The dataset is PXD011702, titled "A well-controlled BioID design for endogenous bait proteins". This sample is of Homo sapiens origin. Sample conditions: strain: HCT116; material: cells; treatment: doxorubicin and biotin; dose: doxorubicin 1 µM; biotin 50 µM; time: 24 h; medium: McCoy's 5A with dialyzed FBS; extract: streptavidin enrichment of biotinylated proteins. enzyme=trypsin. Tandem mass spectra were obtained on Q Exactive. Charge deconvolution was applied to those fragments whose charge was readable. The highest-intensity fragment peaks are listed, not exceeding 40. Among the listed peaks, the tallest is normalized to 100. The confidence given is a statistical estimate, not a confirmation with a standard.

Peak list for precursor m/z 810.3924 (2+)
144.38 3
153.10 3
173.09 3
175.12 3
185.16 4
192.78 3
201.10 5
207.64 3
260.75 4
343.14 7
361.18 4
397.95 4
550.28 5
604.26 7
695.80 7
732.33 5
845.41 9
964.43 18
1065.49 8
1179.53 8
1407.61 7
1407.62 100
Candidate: VLPMNTGVEAGETACK
Estimated confidence: probable
Runners-up: none in contention
Theoretical neutral mass: 1618.7695 Da
Error: +0.5 ppm
Matched intensity: 70%
Bond coverage: 4 of 15
From protein: Ornithine aminotransferase, mitochondrial (OAT, P04181)
Precursor neutral mass: 1618.770 Da
Residues whose order the peaks leave open: V1-L2, P3-M4, G7-K16
Peak identities: 173.09 int. TA, 185.16 a2, 343.14 int. PMN, 695.80 y14-NH3^2, 964.43 y10, 1065.49 y11, 1179.53 y12, 1407.62 y14